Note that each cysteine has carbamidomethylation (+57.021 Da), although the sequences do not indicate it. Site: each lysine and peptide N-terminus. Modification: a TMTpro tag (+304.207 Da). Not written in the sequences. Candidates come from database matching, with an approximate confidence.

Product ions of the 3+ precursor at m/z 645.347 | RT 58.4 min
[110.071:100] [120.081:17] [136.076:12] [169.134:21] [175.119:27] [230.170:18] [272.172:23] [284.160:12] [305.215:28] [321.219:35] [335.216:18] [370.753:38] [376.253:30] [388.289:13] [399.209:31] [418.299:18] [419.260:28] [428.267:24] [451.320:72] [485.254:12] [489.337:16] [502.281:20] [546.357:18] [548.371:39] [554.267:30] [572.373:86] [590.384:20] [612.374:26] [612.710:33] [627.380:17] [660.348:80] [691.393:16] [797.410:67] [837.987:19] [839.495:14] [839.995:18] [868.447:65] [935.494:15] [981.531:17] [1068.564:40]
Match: ALT(+79.97)PVSIAHGTPVMR
Confidence in the match: very strong
Could also be: none close
Mods: phosphorylation on T3; Chemical formula: C76[13C]7H142N21[15N]2O25PS; Cleavages seen: 9 of 14; Species: Homo sapiens; Observed mass: 1933.019 Da; Order taken from the database: T3-V5, G10-T11, P12-M14
Fragment ions: immonium H at 110.07, b3-98 at 572.37, y6 at 660.35, y7 at 797.41, y8 at 868.45, y10 at 1068.56, y7(2+) at 399.21, b1 at 376.25, cleaved tag at 305.22, y1 at 175.12, y4 at 502.28, y9 at 981.53, b2 at 489.34, b6-18 at 935.49, y4-17 at 485.25, int(PVS) at 284.16

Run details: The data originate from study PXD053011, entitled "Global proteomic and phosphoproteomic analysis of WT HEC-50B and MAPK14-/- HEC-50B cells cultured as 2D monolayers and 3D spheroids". The sample material stems from Homo sapiens. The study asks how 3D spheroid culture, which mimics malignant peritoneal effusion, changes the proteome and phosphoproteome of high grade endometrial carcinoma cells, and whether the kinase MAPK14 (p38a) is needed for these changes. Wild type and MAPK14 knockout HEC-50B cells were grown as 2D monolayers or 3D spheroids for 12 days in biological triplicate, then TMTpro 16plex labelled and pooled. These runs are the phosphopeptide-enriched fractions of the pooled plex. Digestion enzyme: trypsin. The mass spectrometer used was Orbitrap Exploris 480, with HCD as the fragmentation method.